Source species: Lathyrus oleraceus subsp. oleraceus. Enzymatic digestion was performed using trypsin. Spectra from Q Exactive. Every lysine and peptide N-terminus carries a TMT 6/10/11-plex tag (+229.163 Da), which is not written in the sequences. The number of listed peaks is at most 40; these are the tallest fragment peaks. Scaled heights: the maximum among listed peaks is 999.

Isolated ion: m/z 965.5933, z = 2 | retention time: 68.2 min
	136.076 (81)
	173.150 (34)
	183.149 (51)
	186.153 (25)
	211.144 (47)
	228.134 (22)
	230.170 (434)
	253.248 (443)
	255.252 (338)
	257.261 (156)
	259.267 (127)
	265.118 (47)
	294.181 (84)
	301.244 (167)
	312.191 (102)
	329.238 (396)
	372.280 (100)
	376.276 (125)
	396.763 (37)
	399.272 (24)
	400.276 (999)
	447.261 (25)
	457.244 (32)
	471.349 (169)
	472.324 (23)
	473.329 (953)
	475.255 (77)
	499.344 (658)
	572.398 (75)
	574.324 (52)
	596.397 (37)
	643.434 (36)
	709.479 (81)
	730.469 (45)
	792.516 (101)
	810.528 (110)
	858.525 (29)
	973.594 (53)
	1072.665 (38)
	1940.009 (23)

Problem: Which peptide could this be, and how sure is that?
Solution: VAVPITYVQSAVPK (0.99)

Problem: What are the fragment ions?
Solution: y1 376.276; y2 473.329; y3 572.398; y4 643.434; y5 730.469; y6 858.525; b1 329.238; b2 400.276; b3 499.344; b4 596.397; b5 709.479; b6 810.528; b7 973.594; b8 1072.665; b6-H2O 792.516; a1 301.244; a2 372.280; a3 471.349; internal PI-CO 183.149; internal PI 211.144; internal VQ 228.134; internal TY 265.118; internal PIT-H2O 294.181; internal PIT 312.191; internal PITY 475.255; internal PITYV 574.324; Y immonium 136.076; intact tag 230.170

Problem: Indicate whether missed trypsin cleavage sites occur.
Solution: Count: 0.

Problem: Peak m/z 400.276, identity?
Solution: That peak, m/z 400.276, is b2: the first 2 residues (VA), charge 1+.

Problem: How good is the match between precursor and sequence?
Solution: The error is +0.8 ppm relative to the theoretical m/z of 965.5925.

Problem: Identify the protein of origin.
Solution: Pectin acetylesterase (KIW84_043262, A0A9D4XHF5, Pisum sativum), residues 26 to 39.